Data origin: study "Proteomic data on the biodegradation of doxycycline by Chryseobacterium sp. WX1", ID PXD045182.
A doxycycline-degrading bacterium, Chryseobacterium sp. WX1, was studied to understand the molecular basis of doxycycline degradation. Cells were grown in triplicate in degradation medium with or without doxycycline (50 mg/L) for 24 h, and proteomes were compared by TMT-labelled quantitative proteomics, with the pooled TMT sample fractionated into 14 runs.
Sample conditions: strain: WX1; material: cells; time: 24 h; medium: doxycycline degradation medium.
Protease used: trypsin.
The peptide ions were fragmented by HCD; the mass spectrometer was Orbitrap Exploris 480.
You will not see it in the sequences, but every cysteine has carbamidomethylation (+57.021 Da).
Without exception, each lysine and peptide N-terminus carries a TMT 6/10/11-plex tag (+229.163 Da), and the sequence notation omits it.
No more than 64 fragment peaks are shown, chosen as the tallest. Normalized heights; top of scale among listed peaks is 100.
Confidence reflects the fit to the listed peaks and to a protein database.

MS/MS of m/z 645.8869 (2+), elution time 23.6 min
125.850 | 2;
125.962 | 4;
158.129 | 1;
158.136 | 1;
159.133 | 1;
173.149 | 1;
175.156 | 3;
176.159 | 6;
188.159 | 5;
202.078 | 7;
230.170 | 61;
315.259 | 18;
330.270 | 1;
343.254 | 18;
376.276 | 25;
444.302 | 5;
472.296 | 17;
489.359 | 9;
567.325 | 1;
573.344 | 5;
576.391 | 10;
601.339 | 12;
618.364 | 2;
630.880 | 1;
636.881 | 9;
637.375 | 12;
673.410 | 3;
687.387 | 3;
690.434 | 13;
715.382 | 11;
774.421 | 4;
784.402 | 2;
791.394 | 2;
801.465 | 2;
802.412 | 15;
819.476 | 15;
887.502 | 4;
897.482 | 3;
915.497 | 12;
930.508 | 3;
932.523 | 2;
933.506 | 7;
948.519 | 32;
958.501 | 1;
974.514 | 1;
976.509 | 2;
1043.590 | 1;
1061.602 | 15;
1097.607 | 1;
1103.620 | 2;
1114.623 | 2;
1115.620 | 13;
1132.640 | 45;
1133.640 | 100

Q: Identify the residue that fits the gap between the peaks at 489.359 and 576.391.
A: The residue matching the gap of 87.032 is serine (S), residue mass 87.032.

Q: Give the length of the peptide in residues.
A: Residues: 7.

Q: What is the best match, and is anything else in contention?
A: IEENSLK
Estimated confidence: high, 99%

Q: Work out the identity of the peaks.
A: {"376.276": "y(1) +K", "489.359": "y(2) +L", "576.391": "y(3) +S", "690.434": "y(4) +N", "819.476": "y(5) +E", "948.519": "y(6) +E", "343.254": "b(1) +I", "472.296": "b(2) +E", "601.339": "b(3) +E", "715.382": "b(4) +N", "802.412": "b(5) +S", "915.497": "b(6) +L", "673.410": "y(4)-NH3", "801.465": "y(5)-H2O", "930.508": "y(6)-H2O", "784.402": "b(5)-H2O", "897.482": "b(6)-H2O", "315.259": "a(1)", "444.302": "a(2)", "573.344": "a(3)", "687.387": "a(4)", "774.421": "a(5)", "887.502": "a(6)", "636.881": "parent-H2O++", "637.375": "parent-NH3++", "230.170": "intact tag"}

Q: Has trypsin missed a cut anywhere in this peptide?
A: None were missed.